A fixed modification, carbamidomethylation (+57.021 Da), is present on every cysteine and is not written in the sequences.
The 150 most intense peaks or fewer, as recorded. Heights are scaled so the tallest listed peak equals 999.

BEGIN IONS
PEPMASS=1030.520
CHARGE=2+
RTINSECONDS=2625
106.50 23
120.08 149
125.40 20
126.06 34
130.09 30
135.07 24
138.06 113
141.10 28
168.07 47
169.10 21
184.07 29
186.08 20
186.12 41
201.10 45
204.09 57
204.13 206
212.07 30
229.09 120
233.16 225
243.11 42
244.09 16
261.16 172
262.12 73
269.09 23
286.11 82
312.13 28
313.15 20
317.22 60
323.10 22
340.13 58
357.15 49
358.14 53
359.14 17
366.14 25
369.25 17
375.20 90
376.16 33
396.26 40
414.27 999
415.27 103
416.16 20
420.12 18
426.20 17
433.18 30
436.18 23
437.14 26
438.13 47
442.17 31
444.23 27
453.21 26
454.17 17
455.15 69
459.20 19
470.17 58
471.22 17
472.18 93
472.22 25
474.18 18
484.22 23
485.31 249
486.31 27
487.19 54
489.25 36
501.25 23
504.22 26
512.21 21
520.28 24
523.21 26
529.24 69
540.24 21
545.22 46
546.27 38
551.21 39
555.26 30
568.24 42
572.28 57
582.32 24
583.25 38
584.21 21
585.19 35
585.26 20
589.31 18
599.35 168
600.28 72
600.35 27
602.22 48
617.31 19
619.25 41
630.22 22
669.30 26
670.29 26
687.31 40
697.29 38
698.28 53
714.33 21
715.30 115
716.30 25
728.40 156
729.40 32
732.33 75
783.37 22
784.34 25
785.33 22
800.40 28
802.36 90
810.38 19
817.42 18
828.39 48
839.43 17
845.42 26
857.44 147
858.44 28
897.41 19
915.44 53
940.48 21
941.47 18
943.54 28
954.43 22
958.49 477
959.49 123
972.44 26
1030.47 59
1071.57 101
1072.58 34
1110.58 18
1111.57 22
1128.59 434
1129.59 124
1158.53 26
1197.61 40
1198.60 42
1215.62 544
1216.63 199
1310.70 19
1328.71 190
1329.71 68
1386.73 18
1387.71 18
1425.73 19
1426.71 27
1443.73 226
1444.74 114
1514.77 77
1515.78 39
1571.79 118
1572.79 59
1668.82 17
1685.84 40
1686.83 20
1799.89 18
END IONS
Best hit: unassigned

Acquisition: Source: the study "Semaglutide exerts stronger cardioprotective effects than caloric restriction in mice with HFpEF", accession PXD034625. The analysed material came from Mus musculus. Sample conditions: material: blood plasma. Protease used: trypsin. Precursor fragmentation: HCD.